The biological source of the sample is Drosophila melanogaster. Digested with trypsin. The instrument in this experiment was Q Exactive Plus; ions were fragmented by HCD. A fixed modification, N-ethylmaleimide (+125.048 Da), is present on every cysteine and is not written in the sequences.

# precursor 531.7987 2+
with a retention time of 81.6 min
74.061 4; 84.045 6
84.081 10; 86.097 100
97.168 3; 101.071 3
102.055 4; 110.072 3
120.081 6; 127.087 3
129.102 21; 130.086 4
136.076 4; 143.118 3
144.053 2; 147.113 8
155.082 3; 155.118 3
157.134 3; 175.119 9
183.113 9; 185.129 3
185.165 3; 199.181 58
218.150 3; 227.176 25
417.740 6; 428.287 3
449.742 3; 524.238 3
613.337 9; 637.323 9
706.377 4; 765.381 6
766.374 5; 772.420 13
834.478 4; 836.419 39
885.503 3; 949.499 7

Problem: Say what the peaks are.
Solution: 74.061 -> imm. T, 84.045 -> imm. E-H2O, 84.081 -> imm. K-NH3, 86.097 -> imm. L/I, 101.071 -> imm. Q, 102.055 -> imm. E, 129.102 -> y1-H2O, 130.086 -> y1-NH3, 147.113 -> y1, 157.134 -> internal-LA-CO, 185.129 -> internal-LA, 199.181 -> a2, 227.176 -> b2, 524.238 -> y4, 637.323 -> y5, 765.381 -> y6, 772.420 -> y7-CH4SO, 836.419 -> y7, 885.503 -> y8-CH4SO, 949.499 -> y8

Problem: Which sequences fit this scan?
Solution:
* ILAQLM[Oxidation]TEK | near certain

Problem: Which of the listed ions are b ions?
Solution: b2.

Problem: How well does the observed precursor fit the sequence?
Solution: From the calculated m/z, 531.7968, an error of +3.5 ppm follows.

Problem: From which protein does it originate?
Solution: FI07842p (CG31937-RA, B5RJP0), residues 315 to 323 (shared; other genes: 2).